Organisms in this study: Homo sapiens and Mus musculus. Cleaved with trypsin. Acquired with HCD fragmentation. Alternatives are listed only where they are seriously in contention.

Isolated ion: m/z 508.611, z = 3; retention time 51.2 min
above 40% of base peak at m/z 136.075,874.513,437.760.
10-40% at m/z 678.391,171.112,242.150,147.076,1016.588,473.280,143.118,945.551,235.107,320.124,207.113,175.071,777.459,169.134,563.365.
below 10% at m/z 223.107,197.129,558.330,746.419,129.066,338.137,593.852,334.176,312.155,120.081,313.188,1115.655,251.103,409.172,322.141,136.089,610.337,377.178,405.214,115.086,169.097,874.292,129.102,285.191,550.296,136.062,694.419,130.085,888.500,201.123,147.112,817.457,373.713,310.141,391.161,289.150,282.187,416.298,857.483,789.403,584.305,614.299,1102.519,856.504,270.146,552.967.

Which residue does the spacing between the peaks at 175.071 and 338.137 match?
Delta = 163.066; match: tyrosine (Y) (residue mass 163.063).

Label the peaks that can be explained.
[(147.112, "y1 +K"), (416.298, "y3 +LR"), (563.365, "y4 +F"), (282.187, "y4++"), (678.391, "y5 +D"), (777.459, "y6 +V"), (874.513, "y7 +P"), (437.760, "y7++"), (945.551, "y8 +A"), (473.280, "y8++"), (1016.588, "y9 +A"), (1115.655, "y10 +V"), (558.330, "y10++"), (593.852, "y11++ +A"), (175.071, "b2 +SS"), (338.137, "b3 +Y"), (409.172, "b4 +A"), (129.102, "y1-H2O"), (130.085, "y1-NH3"), (856.504, "y7-H2O"), (857.483, "y7-NH3"), (320.124, "b3-H2O"), (391.161, "b4-H2O"), (147.076, "a2"), (310.141, "a3"), (143.118, "internal-AV-CO"), (169.097, "internal-AP"), (169.134, "internal-PV-CO"), (171.112, "internal-AV"), (197.129, "internal-PV"), (207.113, "internal-YA-CO"), (223.107, "internal-SY-CO"), (235.107, "internal-YA"), (242.150, "internal-AVA"), (251.103, "internal-SY"), (312.155, "internal-PVD"), (313.188, "internal-AVAA"), (322.141, "internal-SYA"), (334.176, "internal-YAV"), (405.214, "internal-YAVA"), (120.081, "imm F"), (136.075, "imm Y")]

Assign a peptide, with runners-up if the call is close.
SSYAVAAPVDFLRK - firm, 99%